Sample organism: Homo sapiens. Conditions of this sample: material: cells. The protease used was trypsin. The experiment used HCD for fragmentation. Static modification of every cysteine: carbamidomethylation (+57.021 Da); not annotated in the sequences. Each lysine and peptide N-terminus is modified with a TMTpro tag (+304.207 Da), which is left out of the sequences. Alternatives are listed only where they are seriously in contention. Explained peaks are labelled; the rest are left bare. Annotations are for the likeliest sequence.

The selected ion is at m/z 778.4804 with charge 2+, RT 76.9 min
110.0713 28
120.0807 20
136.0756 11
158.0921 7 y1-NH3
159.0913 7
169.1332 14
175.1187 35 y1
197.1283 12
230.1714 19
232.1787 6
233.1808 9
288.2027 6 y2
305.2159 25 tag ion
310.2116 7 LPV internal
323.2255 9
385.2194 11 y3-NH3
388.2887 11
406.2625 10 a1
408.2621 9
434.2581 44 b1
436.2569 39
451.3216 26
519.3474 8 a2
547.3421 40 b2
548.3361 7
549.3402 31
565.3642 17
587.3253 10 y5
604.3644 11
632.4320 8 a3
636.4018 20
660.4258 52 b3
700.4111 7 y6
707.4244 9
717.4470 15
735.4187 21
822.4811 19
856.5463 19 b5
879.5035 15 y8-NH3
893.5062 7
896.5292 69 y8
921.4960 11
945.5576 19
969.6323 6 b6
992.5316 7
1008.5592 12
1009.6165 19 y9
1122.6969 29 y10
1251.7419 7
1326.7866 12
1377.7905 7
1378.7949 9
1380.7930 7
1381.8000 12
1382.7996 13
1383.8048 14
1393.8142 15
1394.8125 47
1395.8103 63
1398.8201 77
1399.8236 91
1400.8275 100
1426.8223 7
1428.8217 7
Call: ELLPVIGQNLR 99%
Molecular formula: C64[13C]7H123N17[15N]2O19
Monoisotopic mass: 1554.9418 Da
Bonds covered: 7 of 10
From protein: Protein HIRA (HIRA, P54198)
Residues: 989-999
Taxon: Homo sapiens
Measured neutral mass: 1554.946 Da
Residues the ladder does not order: P4-V5, G7-N9